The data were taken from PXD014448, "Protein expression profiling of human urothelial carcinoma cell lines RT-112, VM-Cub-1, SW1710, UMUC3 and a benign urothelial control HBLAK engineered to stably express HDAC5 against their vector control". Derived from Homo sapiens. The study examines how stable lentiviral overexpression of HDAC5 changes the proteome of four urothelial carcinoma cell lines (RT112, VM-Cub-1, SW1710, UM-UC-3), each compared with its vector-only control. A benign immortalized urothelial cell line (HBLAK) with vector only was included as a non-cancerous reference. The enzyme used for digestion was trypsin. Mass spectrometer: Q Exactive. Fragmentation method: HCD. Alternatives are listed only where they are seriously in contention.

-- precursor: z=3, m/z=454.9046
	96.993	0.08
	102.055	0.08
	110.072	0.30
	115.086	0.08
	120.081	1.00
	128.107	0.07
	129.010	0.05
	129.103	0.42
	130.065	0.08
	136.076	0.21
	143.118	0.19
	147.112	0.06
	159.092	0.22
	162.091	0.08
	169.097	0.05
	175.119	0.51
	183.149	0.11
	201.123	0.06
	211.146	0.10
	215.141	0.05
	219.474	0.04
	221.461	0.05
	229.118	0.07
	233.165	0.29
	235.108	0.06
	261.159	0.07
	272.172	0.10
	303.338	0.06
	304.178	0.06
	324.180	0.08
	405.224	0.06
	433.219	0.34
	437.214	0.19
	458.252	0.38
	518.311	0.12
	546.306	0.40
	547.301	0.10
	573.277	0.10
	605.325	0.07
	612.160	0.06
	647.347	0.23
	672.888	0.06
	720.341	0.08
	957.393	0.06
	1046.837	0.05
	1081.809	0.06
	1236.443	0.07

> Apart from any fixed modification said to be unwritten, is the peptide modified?
No reportable modification.

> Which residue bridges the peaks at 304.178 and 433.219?
The two peaks differ by 129.041; this matches glutamate (E), residue mass 129.043.

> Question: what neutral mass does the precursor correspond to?
1361.692 Da, calculated as (m/z − 1.00728) × 3.

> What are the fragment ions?
175.119 is y1 | 272.172 is y2 | 458.252 is y3 | 573.277 is y4 | 720.341 is y5 | 304.178 is b2 | 433.219 is b3 | 546.306 is b4 | 405.224 is a3 | 518.311 is a4 | 183.149 is internal-LP-CO | 211.146 is internal-LP | 102.055 is immonium E | 120.081 is immonium F | 159.092 is immonium W

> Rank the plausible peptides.
  RFELPFDWPR (0.99)

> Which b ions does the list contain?
b2, b3 and b4.